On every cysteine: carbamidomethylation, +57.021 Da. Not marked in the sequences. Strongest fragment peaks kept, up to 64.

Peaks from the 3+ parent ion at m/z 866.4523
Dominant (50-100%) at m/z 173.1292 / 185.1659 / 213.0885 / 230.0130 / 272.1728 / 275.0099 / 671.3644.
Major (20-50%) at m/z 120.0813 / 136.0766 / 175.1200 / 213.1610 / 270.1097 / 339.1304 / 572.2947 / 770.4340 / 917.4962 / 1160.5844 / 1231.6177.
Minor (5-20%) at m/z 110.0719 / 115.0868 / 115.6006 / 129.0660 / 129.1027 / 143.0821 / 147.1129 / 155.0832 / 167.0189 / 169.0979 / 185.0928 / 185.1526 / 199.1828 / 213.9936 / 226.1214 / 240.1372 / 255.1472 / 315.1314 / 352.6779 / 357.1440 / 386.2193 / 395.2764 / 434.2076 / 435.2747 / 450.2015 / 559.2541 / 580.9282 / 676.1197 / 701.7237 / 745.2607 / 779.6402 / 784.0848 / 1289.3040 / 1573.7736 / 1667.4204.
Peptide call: IVPDGSMVILGFHANEFVVWNPR
ID confidence: 90%
Formula: C121H181N31O31S; Precursor mass error: +3.5 ppm; Explained intensity: 51%; Bond coverage: 10 of 22; Precursor neutral mass: 2596.335 Da; Stretches of unproven order: I1-V2, P3-H13, N15-E16
Peak annotations: 110.0719 (imm(H)); 120.0813 (imm(F)); 175.1200 (y1); 185.0928 (int. PD-CO); 185.1659 (a2); 213.0885 (int. PD); 213.1610 (b2); 255.1472 (y2-NH3); 270.1097 (int. PDG); 272.1728 (y2); 315.1314 (int. ANE); 357.1440 (int. PDGS); 386.2193 (y3); 572.2947 (y4); 671.3644 (y5); 770.4340 (y6); 917.4962 (y7); 1160.5844 (y9); 1231.6177 (y10)

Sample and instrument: The sample was taken from Homo sapiens. The digesting enzyme was trypsin. Tandem mass spectra were obtained by HCD.